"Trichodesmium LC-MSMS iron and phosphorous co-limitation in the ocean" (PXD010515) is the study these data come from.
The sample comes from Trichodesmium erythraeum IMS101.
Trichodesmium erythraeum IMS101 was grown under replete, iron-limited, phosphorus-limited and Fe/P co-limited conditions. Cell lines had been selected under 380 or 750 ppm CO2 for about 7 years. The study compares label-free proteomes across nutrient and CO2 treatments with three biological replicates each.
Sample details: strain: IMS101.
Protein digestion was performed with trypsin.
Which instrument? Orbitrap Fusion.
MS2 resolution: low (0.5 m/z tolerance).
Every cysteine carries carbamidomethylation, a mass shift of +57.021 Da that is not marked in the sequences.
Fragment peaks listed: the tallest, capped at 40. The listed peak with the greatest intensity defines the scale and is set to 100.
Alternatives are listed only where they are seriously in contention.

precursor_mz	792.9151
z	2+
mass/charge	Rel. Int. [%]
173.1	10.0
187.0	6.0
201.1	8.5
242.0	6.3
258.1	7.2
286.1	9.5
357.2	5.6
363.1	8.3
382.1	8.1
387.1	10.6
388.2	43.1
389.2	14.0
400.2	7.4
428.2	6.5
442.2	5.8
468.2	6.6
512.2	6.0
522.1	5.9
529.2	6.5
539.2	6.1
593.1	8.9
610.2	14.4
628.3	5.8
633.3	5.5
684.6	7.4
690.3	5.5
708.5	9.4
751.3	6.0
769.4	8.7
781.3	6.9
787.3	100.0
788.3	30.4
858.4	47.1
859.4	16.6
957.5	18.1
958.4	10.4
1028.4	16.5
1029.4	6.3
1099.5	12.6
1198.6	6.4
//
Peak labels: 173.1 a2, 187.0 y2-NH3, 201.1 b2, 258.1 b3, 387.1 b4, 388.2 y4, 389.2 y4 M+1, 468.2 b5-H2O, 529.2 a6, 539.2 b6-H2O, 610.2 b7-H2O, 628.3 b7, 633.3 y7, 690.3 y8, 769.4 y9-H2O, 787.3 y9, 788.3 y9 M+1, 858.4 y10, 859.4 y10 M+1, 957.5 y11, 958.4 y11 M+1, 1028.4 y12, 1029.4 y12 M+1, 1099.5 y13, 1198.6 y14
Assignment: SLGEVAAVAPGGSTPSGK
Confidence in the match: 0.99
Alternatives: n/a
Formula: C67H113N19O25
Error: +0.1 ppm
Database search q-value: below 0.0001
Protein: ATPase AAA-2 (Tery_3380, Q10Z43)
Position in protein: 141-158
Protein's organism: Trichodesmium erythraeum
Precursor neutral mass: 1583.816 Da